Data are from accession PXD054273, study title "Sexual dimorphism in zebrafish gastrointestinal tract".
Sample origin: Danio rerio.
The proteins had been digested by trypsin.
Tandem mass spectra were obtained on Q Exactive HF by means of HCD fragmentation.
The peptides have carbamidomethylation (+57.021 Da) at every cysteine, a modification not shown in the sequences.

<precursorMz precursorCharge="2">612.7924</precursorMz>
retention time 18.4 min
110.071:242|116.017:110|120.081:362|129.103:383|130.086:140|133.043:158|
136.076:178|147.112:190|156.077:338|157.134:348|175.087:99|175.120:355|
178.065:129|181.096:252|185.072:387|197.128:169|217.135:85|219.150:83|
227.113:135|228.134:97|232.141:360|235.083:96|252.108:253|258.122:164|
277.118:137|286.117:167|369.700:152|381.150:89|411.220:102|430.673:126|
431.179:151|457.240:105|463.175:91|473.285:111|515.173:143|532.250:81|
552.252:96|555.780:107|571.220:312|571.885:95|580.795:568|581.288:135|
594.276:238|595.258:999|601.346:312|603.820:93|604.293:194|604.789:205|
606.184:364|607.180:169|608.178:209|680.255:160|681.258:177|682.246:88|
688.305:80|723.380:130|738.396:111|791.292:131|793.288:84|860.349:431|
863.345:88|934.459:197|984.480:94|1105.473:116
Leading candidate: (pyro)-QIDM(ox)HQLNAR
Assignment confidence: highly likely
Modifications: cyclisation to pyroglutamate on the N-terminus and oxidation on M4
Mass error: -1.2 ppm
Share of listed intensity explained: 17%
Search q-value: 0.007
Source protein: Zinc transporter 1a isoform X1 (slc30a1a, A0A8M2B789)
Location: 343-352
Residues whose order the peaks leave open: Q1-M4, L7-A9
Annotated peaks:
m/z 110.071: immonium H
m/z 175.120: y1
m/z 197.128: a2
m/z 369.700: y6 2+
m/z 473.285: y4
m/z 580.795: p-CH4SO 2+
m/z 601.346: y5
m/z 688.305: b6-CH4SO
m/z 738.396: y6